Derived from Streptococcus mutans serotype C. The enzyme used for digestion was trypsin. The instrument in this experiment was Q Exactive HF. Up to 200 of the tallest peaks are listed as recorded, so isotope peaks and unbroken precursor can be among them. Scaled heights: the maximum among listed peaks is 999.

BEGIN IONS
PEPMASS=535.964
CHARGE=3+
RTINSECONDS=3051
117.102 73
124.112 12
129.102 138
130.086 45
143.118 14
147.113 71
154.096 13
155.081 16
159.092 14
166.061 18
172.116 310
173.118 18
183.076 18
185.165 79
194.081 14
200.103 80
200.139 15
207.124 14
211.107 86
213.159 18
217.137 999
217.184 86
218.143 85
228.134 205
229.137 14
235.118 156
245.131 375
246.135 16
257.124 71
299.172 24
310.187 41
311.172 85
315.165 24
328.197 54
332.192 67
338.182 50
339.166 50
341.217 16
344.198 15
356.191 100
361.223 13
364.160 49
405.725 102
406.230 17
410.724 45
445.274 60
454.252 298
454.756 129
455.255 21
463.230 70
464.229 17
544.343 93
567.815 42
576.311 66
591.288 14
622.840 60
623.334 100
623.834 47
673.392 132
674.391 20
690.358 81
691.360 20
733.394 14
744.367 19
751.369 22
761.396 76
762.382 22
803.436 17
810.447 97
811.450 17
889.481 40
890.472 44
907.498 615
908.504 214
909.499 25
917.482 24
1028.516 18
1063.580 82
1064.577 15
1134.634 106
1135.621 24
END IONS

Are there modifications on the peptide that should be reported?
None.

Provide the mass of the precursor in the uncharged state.
It comes to 1604.870 Da, via (m/z − 1.00728) × 3.

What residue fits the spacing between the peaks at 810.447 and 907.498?
Spacing 97.051 -> proline (P), residue mass 97.053.

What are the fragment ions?
147.113 (y1); 332.192 (y3); 445.274 (y4); 544.343 (y5); 673.392 (y6); 810.447 (y7); 405.725 (y7++); 907.498 (y8); 454.252 (y8++); 1063.580 (y10); 1134.634 (y11); 567.815 (y11++); 245.131 (b2); 344.198 (b3); 129.102 (y1-H2O); 130.086 (y1-NH3); 200.139 (y2-H2O); 315.165 (y3-NH3); 328.197 (y6-H2O++); 889.481 (y8-H2O); 890.472 (y8-NH3); 622.840 (y12-H2O++); 623.334 (y12-NH3++); 217.137 (a2); 803.436 (parent++); 185.165 (internal LV-CO); 200.103 (internal QA); 207.124 (internal PH-CO); 213.159 (internal LV); 228.134 (internal VQ); 235.118 (internal PH); 257.124 (internal QAG); 299.172 (internal VQA); 341.217 (internal LVQ); 356.191 (internal VQAG); 364.160 (internal PHE); 463.230 (internal VPHE); 576.311 (internal PHEVL); 690.358 (internal PHEVLN); 229.137 (internal VQ iso1); 246.135 (b2 iso1); 406.230 (y7++ iso1); 454.756 (y8++ iso1); 455.255 (y8++ iso2); 464.229 (internal VPHE iso1); 623.834 (y12-NH3++ iso1); 674.391 (y6 iso1); 691.360 (internal PHEVLN iso1); 811.450 (y7 iso1); 908.504 (y8 iso1); 1064.577 (y10 iso1)

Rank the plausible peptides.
{"MLVQAGVPHEVLNAK": "99%"}

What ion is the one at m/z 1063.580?
You are looking at y10 at m/z 1063.580, which corresponds to the last 10 residues (GVPHEVLNAK), charge 1+.

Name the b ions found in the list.
b2 and b3.